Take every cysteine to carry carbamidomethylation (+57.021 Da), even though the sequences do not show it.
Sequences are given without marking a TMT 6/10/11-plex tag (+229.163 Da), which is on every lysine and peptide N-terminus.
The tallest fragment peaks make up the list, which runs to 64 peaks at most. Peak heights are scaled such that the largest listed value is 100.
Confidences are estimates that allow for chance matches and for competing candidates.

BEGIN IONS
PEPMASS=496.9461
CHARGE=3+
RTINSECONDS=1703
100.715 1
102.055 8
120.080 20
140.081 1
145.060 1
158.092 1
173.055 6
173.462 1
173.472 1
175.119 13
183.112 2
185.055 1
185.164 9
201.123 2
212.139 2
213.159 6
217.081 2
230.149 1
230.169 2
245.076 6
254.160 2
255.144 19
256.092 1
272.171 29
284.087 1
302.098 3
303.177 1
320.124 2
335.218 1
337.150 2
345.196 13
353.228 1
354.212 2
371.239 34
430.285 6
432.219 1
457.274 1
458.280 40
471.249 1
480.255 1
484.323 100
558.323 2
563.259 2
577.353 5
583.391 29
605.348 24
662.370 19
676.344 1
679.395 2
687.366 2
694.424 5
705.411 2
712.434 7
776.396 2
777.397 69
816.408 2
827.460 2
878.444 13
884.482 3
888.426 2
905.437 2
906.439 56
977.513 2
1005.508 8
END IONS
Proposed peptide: DLFGDEVIVPR (99%)
Formula: C65[13C]4H110N15[15N]O20; Share of listed intensity explained: 93%; Backbone bonds with an ion: 10 of 10; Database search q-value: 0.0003; Taxon: Chaetomium thermophilum; Measured neutral mass: 1487.816 Da; Order taken from the database: none
Annotation: y1+ 175.12, y2+ 272.17, y3+ 371.24, y4+ 484.32, y5+ 583.39, y6+ 712.43, y7+ 827.46, y8+ 884.48, b1+ 345.20, b2+ 458.28, b3+ 605.35, b4+ 662.37, b5+ 777.40, b6+ 906.44, b7+ 1005.51, y1-NH3+ 158.09, y2-H2O+ 254.16, y2-NH3+ 255.14, y3-H2O+ 353.23, y3-NH3+ 354.21, y6-H2O+ 694.42, b6-H2O+ 888.43, a2+ 430.29, a3+ 577.35, a6+ 878.44, a7+ 977.51, int. GD-CO 145.06, int. GD 173.06, int. VI-CO 185.16, int. VI 213.16, int. DE-CO 217.08, int. DE 245.08, int. GDE-H2O 284.09, int. GDE 302.10, int. FGD 320.12, imm(E) 102.06, imm(F) 120.08, whole tag 230.17

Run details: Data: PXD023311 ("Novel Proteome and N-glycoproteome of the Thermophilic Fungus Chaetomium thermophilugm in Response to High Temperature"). Taxonomy: Thermochaetoides thermophila. Experimental condition: strain: CGMCC 3.17990; material: mycelium; medium: CCM medium; time: 3 days growth; temperature: 30, 50 and 55 °C mixed in one TMT set; fraction: 11. The proteins were cleaved with trypsin. Instrument: Q Exactive Plus; fragmentation: HCD.